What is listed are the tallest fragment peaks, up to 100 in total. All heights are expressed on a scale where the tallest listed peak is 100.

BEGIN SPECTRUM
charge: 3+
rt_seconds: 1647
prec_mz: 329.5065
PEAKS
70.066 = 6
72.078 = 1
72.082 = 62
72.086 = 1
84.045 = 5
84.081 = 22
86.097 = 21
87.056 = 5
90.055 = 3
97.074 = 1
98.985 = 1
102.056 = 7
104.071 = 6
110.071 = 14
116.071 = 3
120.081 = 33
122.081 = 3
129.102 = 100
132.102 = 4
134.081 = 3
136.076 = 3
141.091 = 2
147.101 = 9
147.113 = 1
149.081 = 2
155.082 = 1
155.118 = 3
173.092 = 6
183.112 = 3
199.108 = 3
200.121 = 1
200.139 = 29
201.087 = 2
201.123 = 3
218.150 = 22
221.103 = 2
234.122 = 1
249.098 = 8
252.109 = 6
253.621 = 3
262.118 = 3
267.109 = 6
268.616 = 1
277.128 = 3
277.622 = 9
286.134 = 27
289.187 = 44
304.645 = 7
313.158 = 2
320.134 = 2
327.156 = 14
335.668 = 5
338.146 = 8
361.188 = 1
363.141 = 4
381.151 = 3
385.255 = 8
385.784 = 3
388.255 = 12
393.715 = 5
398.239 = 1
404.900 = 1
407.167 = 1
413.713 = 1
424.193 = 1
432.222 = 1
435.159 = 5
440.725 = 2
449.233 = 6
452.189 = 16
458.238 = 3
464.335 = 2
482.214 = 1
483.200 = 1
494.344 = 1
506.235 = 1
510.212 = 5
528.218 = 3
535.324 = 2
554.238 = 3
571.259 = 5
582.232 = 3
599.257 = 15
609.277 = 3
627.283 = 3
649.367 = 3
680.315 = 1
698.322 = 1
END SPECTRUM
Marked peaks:
72.082	V immonium
84.045	E-18 immonium
84.081	K-17 immonium
87.056	N immonium
90.055	y1
102.056	E immonium
110.071	H immonium
120.081	F immonium
173.092	a2
200.139	y2-18
201.087	b2
201.123	y2-17
218.150	y2
234.122	internal NF-28
249.098	internal EH-18
252.109	internal HN
262.118	internal NF
267.109	internal EH
289.187	y3
320.134	b3-18
338.146	b3
361.188	internal NFV
363.141	internal EHN-18
381.151	internal EHN
388.255	y4
393.715	y7^2
424.193	a4
432.222	internal NFVA
435.159	b4-17
449.233	b8^2
452.189	b4
458.238	y8^2
528.218	internal EHNF
535.324	y5
571.259	a5
582.232	b5-17
599.257	b5
649.367	y6
680.315	b6-18
698.322	b6
Leading candidate: AEHNFVAKA
Probability correct: 99%
Modified residues: none
Molecular formula: C44H67N13O13
Theoretical neutral mass: 985.4981 Da
Error: -0.5 ppm
Share of listed intensity explained: 57%
Backbone bonds with an ion: 8 of 8
Protein: C-type lectin domain family 17, member A (CLEC17A, Q6ZS10)
Residues: 296-304
Neutral mass: 985.498 Da
Residues the ladder does not order: none

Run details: The sample was obtained from Homo sapiens. Experimental condition: strain: HMy2.C1R transfected with HLA-B*40:02; material: B lymphoblastoid cells; extract: HLA class I-bound peptides (W6/32 immunoaffinity, acid elution). No protease was used to prepare these peptides. Fragmentation by HCD; spectra measured on Q Exactive.